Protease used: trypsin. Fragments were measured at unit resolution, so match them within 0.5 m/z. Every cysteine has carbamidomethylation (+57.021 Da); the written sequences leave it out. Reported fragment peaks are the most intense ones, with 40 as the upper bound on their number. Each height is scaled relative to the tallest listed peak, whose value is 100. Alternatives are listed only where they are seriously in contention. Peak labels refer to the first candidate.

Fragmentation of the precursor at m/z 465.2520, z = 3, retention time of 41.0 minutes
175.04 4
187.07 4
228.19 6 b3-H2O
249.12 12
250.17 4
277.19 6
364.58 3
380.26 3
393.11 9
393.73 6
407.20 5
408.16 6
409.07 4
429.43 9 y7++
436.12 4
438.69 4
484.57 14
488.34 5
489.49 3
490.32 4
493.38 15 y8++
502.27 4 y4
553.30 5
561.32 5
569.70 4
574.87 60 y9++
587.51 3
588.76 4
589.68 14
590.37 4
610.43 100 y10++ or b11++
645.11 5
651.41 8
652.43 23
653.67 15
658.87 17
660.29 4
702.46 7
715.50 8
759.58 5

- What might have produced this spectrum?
  SSAYQELLQAKR
Chance of being right: 0.99
Next best: nothing close

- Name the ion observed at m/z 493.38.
  m/z 493.38 is assigned as y8++, that is, the last 8 residues (QELLQAKR), charge 2+.